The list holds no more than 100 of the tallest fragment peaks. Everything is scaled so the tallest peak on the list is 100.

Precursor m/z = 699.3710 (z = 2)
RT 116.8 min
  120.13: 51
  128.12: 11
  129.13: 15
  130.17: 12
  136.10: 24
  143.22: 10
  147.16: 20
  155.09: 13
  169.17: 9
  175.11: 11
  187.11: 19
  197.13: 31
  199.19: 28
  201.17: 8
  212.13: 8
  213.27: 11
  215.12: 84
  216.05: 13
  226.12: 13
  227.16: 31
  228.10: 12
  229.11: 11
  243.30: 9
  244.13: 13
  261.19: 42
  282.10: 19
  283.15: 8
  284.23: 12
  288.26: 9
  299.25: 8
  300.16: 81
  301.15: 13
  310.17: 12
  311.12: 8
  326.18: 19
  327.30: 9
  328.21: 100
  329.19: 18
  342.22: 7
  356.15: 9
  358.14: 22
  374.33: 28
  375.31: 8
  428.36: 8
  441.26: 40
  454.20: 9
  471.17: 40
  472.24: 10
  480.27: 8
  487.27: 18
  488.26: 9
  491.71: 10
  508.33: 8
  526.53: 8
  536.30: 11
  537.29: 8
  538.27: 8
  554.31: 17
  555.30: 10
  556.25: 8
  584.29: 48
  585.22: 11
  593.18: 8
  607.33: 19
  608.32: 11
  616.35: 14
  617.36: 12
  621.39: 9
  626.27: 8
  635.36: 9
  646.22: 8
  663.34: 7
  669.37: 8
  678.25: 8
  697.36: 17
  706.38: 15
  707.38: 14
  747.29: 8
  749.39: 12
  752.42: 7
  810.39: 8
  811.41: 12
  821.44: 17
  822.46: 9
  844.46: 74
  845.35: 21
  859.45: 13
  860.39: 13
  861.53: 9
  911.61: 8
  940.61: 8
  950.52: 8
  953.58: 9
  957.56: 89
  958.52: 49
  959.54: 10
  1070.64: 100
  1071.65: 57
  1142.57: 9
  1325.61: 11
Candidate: [+42.0106]-DGIILC[+125.0477]ELINK
Reliability: 0.55
Also possible: something else (0.45)
Neutral mass: 1396.727 Da
Labelled peaks:
m/z 147.16: y1
m/z 261.19: y2
m/z 374.33: y3
m/z 487.27: y4
m/z 616.35: y5
m/z 844.46: y6
m/z 957.56: y7
m/z 1070.64: y8
m/z 215.12: b2
m/z 328.21: b3
m/z 441.26: b4
m/z 554.31: b5
m/z 911.61: b7
m/z 129.13: y1-H2O
m/z 244.13: y2-NH3
m/z 940.61: y7-NH3
m/z 197.13: b2-H2O
m/z 310.17: b3-H2O
m/z 187.11: a2
m/z 300.16: a3
m/z 375.31: y3 iso1
m/z 845.35: y6 iso1
m/z 958.52: y7 iso1
m/z 1071.65: y8 iso1

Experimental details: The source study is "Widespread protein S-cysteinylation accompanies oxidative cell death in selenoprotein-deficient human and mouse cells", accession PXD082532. The study's record names Homo sapiens and Mus musculus. Recorded for this sample: extract: in-gel tryptic digest. The peptides result from digestion with trypsin. Spectra were recorded on Orbitrap Fusion Lumos using HCD fragmentation. Expect fragment mass errors of up to 0.5 m/z.